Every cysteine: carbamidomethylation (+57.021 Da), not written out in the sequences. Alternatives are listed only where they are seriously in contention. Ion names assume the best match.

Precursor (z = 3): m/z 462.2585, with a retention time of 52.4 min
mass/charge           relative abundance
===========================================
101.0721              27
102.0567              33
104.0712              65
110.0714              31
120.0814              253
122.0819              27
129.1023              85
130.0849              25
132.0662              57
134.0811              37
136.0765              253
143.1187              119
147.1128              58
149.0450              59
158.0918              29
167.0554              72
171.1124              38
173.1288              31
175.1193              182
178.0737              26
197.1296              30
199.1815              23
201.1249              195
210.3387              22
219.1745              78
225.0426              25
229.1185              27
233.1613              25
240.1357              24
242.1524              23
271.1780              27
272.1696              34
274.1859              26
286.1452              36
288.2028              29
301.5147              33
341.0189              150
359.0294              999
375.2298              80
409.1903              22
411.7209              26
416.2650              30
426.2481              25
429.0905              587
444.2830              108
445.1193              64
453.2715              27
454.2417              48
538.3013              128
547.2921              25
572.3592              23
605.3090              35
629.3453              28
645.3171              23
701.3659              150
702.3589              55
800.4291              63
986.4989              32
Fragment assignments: y(1) +R (175.1193); y(2) +V (274.1859); y(3) +T (375.2298); y(4) +Y (538.3013); y(5) +Y (701.3659); y(6) +V (800.4291); b(2) +DI (229.1185); b(3) +G (286.1452); y(1)-NH3 (158.0918); a(2) (201.1249); immonium Y (136.0765)
Putative peptide: DIGLSVVYYTVR
Confidence: almost certain, 99%
PTMs: none; Calculated mass: 1383.7398 Da; Backbone bonds with an ion: 8 of 11; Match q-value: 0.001; From protein: Low-density lipoprotein receptor-related protein 2 (LRP2, P98164); Location: 4095-4106; Protein's organism: Homo sapiens; Residues whose order the peaks leave open: D1-I2, L4-V6

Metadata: Sample from Homo sapiens. Sample conditions: material: kidney biopsy, formalin-fixed paraffin-embedded; clinical group: focal segmental glomerulosclerosis (children). enzyme=trypsin. Run on Q Exactive HF, fragmented with HCD.